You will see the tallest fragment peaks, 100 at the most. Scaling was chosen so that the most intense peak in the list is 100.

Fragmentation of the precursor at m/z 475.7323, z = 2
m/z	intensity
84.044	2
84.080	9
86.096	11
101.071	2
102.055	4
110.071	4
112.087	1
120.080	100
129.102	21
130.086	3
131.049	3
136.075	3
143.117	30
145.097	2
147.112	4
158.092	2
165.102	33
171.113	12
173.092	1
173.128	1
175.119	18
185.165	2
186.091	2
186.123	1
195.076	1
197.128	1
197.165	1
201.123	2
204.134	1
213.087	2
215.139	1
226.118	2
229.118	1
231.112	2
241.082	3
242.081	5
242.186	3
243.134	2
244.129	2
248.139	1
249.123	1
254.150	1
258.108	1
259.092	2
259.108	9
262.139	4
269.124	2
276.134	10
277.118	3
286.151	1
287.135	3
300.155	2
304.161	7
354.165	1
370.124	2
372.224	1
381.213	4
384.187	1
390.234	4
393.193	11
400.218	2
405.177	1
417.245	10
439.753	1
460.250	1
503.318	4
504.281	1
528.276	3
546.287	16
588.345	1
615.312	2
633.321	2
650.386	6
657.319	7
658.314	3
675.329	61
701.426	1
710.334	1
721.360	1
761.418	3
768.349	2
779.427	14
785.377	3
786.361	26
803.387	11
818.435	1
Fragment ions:
- 84.044: imm(E-18)
- 86.096: imm(L/I)
- 101.071: imm(Q)
- 102.055: imm(E)
- 112.087: imm(R-17)
- 120.080: imm(F)
- 158.092: y1-17
- 175.119: y1
- 215.139: int EL-28
- 241.082: int EE-18
- 243.134: int EL
- 248.139: a2
- 258.108: int QE
- 259.092: int EE
- 259.108: b2-17
- 276.134: b2
- 286.151: y2-18
- 287.135: y2-17
- 304.161: y2
- 393.193: y6-18^2
- 400.218: y3-17
- 405.177: b3
- 417.245: y3
- 528.276: y4-18
- 546.287: y4
- 657.319: y5-18
- 675.329: y5
- 785.377: y6-18
- 786.361: y6-17
- 803.387: y6
Candidates, best first:
- FQEELER	99%
PTMs: none | Theoretical neutral mass: 949.4505 Da | Mass error: -0.5 ppm | Matched intensity: 60% | Cleavages seen: 6 of 6 | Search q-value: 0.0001 | Measured neutral mass: 949.450 Da
Likely co-fragmented peptide: AVEFLKDK (2+, m/z 475.27): y1 147.112, b2 171.113, y2 262.139, b3 300.155, y3 390.234, y4 503.318, y5 650.386, y6 779.427

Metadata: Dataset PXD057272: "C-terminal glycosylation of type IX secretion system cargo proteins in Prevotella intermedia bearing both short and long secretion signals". Sample source (organism): Prevotella intermedia ATCC 25611 = DSM 20706. Experimental condition: strain: ATCC 25611; medium: brain-heart infusion and tryptic soy broth with hemin, vitamin K and cysteine; time: 24 h growth. Digestion enzyme: trypsin. Measurements were performed with Orbitrap Fusion Lumos as the instrument.